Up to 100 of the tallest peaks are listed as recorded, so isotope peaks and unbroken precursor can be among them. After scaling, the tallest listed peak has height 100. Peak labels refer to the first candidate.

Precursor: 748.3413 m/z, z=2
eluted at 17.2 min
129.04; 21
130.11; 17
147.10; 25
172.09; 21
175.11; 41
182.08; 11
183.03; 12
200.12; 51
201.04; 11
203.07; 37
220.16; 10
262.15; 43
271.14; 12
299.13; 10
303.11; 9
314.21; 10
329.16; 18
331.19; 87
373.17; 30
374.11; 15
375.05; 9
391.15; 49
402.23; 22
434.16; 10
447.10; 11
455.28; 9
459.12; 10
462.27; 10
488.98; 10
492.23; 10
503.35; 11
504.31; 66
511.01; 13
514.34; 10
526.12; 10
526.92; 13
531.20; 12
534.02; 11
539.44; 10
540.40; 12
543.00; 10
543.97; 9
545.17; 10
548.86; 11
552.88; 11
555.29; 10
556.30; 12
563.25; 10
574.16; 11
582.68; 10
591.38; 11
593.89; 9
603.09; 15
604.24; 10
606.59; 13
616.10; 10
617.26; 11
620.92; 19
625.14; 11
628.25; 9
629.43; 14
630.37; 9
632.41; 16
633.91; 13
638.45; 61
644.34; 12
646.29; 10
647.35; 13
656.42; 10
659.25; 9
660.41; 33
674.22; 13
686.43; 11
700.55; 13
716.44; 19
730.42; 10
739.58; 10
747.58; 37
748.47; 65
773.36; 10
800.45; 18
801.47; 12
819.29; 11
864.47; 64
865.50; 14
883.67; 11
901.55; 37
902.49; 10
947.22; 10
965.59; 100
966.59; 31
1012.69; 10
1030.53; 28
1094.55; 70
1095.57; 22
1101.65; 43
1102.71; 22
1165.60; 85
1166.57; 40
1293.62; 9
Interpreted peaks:
m/z 147.10: y1
m/z 175.11: a2
m/z 203.07: b2
m/z 262.15: y2
m/z 303.11: a3
m/z 314.21: b3-NH3
m/z 331.19: b3
m/z 373.17: y3-H2O
m/z 391.15: y3
m/z 402.23: b4
m/z 503.35: a5
m/z 504.31: y4
m/z 514.34: b5-NH3
m/z 531.20: b5
m/z 632.41: b6
m/z 647.35: y12²⁺
m/z 660.41: y6
m/z 739.58: prec-H2O²⁺
m/z 864.47: y8
m/z 865.50: y8 M+1
m/z 965.59: y9
m/z 966.59: y9 M+1
m/z 1094.55: y10
m/z 1095.57: y10 M+1
m/z 1165.60: y11
m/z 1166.57: y11 M+1
m/z 1293.62: y12
Proposed peptides:
- MAQAETGM(ox)GVIEDK (almost certain)
Modified residues: oxidation on M8 | Calculated monoisotopic mass: 1494.6694 Da | Precursor error: -0.9 ppm | Share of listed intensity explained: 46% | Bond coverage: 10 of 13 | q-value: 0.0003 | Organism: Ruminiclostridium cellulolyticum | Precursor neutral mass: 1494.668 Da

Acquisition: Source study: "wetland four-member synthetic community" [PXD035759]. Cell pellets lysed in SDS/DTT buffer at 60 °C, TCA/acetone precipitation, filter-aided sample preparation with Trypsin/LysC digestion; 2D-LC-MS/MS, label-free, on an Orbitrap instrument. Recorded for this sample: organism: Ruminiclostridium cellulolyticum + Desulfovibrio vulgaris + Methanospirillum hungatei + Methanosaeta concilii; strain: H10 + Hildenborough + JF-1 + GP6; material: cells (quad-culture cell pellet); medium: modified VM medium with 10 g/L cellulose. The proteins had been digested by trypsin. Instrument: LTQ Orbitrap Elite (fragmentation by HCD). MS2 resolution: low (0.5 m/z tolerance).